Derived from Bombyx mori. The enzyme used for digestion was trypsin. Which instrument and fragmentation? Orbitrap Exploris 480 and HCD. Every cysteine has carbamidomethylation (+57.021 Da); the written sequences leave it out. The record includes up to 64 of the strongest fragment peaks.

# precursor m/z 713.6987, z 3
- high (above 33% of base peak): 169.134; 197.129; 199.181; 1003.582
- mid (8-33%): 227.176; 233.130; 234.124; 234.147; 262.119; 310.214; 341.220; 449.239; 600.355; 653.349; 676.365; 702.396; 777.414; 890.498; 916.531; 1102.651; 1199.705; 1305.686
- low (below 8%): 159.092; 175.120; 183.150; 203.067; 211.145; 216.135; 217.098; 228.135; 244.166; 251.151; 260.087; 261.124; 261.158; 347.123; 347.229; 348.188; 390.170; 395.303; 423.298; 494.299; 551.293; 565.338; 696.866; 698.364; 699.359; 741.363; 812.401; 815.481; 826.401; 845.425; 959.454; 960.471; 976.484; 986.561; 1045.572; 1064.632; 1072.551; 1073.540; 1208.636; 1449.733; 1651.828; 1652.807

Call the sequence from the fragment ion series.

With m/z 713.6987 and charge 3+, the precursor has a neutral mass of 2138.074 Da.

y ladder from the C-terminus, baseline water + proton = 19.018:
y2 234.147: +215.129 = a gap that may be K + S (this step gives no order)
y3 347.229: +113.082 = L/I
y4 494.299: +147.070 = F
y5 565.338: +71.039 = A
y6 702.396: +137.058 = H
y7 815.481: +113.085 = L/I
y8 916.531: +101.050 = T
y9 1045.572: +129.041 = E
y10 1208.636: +163.064 = Y
y11 1305.686: +97.050 = P
y13 1449.733: +144.047 = a gap that may be G + S (this step gives no order)
How far from the last y ion to MH+? 689.35 = a gap, not read here

Start at 1.007 (a proton) and follow the b series from the N-terminus:
b2 227.176: +226.169 = tentatively L/I + L/I
b3 341.220: +114.044 = N

Across the two ladders, b 341.220 to the complement of y 1449.733: 349.14 = a gap that may be W + Y (this step gives no order)

These steps get as far as {226.169}N{349.14}{144.047}PYETLHAFL{215.129}, leaving the gaps open. L = Leu or Ile.

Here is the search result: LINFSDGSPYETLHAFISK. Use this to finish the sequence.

226.169: LI, 226.168 by calculation
349.14: FSD, 349.127 by calculation
144.047: GS, 144.053 by calculation
215.129: SK, 215.127 by calculation
Whole peptide: calculated 2138.068 Da, measured 2138.074.

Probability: 0.99
Assigned peaks:
199.18 a2
227.18 b2
1305.69 y11
653.35 y11++
341.22 b3
702.40 y6
234.15 y2
916.53 y8
565.34 y5
1045.57 y9
1208.64 y10
494.30 y4
390.17 internal-PYE
347.23 y3
826.40 y15++
260.09 internal-SDG
696.87 y12++
741.36 internal-PYETLH
815.48 y7
1449.73 y13
347.12 internal-SDGS
216.14 y2-H2O
Apparently also in the isolation window: LIPVLLTNLTSNK, charge 2, m/z 713.44; its peaks: y2 261.16, y3 348.19, b4 423.30, y4 449.24, y6 676.37, y7 777.41, y8 890.50, y9 1003.58, y10 1102.65, y11 1199.71